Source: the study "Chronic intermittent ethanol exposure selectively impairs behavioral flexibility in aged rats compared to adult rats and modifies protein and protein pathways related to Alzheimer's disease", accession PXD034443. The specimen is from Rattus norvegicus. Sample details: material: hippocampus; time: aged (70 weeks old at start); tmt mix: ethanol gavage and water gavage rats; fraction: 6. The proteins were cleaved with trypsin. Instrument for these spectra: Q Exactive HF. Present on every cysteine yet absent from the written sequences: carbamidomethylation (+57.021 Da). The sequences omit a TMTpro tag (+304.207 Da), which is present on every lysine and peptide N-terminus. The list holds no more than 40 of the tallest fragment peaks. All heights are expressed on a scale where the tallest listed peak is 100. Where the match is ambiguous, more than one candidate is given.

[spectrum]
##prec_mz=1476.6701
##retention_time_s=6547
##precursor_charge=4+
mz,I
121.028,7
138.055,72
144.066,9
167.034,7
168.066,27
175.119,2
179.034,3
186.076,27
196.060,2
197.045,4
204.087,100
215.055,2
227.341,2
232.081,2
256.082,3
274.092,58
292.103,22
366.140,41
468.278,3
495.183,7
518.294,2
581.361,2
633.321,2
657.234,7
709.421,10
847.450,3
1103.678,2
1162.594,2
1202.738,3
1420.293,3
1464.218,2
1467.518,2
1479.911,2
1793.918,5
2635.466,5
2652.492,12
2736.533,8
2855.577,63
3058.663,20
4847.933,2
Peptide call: YLQPLLAVQFTNLTLDTEIR, glycosylated (about 3251 Da of glycan, composition uncertain)
Match probability: 90%
Next best: none close
Neutral mass: 5902.651 Da
Fragment annotation: y1 = 175.119 | y4 = 518.294 | y5 = 633.321 | y7 = 847.450 | b1 = 468.278 | b2 = 581.361 | b3 = 709.421 | b7 = 1103.678 | b8 = 1202.738 | HexNAc fragment oxonium = 138.055 | HexNAc fragment oxonium = 144.066 | HexNAc-2H2O oxonium = 168.066 | HexNAc-H2O oxonium = 186.076 | HexNAc oxonium = 204.087 | NeuAc-H2O oxonium = 274.092 | NeuAc oxonium = 292.103 | HexHexNAc oxonium = 366.140 | HexHexNAcNeuAc oxonium = 657.234 | Y0 = 2652.492 | Y1 = 2855.577 | Y2 = 3058.663